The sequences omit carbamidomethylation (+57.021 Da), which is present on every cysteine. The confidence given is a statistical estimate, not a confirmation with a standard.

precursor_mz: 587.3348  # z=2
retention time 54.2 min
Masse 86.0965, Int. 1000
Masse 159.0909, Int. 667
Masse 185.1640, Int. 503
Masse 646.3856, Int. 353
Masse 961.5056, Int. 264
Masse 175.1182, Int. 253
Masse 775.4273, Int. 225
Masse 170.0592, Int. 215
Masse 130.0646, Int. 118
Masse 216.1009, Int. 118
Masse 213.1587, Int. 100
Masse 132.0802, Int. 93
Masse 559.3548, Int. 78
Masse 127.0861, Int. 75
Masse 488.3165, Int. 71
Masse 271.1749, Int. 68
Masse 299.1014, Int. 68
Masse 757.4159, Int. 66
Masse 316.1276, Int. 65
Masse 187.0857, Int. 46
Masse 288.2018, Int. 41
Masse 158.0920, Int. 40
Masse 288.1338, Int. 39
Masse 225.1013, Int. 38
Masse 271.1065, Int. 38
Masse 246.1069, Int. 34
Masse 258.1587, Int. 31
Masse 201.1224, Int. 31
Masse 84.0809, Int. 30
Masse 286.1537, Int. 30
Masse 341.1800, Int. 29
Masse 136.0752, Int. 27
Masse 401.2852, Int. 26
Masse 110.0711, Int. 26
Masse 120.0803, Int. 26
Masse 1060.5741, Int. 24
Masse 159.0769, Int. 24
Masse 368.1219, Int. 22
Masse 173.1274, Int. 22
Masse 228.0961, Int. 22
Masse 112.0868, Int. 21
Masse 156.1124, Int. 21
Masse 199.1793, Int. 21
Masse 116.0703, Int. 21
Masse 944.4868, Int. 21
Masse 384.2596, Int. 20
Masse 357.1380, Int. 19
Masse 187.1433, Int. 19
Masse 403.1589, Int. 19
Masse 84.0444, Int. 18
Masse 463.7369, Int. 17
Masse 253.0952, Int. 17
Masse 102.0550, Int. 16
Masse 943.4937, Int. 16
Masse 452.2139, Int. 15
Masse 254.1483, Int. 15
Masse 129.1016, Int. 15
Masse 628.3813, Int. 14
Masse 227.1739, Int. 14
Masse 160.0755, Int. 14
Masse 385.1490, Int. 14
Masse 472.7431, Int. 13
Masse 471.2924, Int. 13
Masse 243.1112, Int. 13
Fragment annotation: 175.1182 is y1, 288.2018 is y2, 401.2852 is y3, 488.3165 is y4, 559.3548 is y5, 646.3856 is y6, 775.4273 is y7, 961.5056 is y8, 1060.5741 is y9, 213.1587 is b2, 158.0920 is y1-NH3, 271.1749 is y2-NH3, 384.2596 is y3-NH3, 471.2924 is y4-NH3, 628.3813 is y6-H2O, 757.4159 is y7-H2O, 943.4937 is y8-H2O, 944.4868 is y8-NH3, 472.7431 is y8-NH3 2+, 185.1640 is a2, 159.0769 is internal SA, 173.1274 is internal SL-CO, 199.1793 is internal LL-CO, 201.1224 is internal SL, 227.1739 is internal LL, 228.0961 is internal SAS-H2O, 246.1069 is internal SAS, 258.1587 is internal VW-CO, 286.1537 is internal VW, 288.1338 is internal WE-CO, 316.1276 is internal WE, 385.1490 is internal WES-H2O, 403.1589 is internal WES, 84.0444 is imm E-H2O, 86.0965 is imm L/I, 102.0550 is imm E, 112.0868 is imm R-NH3, 159.0909 is imm W
Top candidate: IVWESASLLR
Confidence: firm, 99%
Other contenders: none found
Mods: none
Molecular formula: C54H88N14O15
Precursor mass error: -0.3 ppm
Bond coverage: 9 of 9
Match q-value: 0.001
Protein match: Complement C3 (C3, A0A6I9IV73)
Precursor neutral mass: 1172.655 Da

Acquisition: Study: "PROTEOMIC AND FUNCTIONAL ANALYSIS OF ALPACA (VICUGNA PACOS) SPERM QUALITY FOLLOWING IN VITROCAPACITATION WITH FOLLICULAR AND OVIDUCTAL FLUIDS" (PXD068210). In terms of species, the sample is from Vicugna pacos. Experimental condition: material: follicular fluid; time: preovulatory (7-9 mm follicles). The digesting enzyme was trypsin. Fragment spectra were generated by HCD and measured on Q Exactive.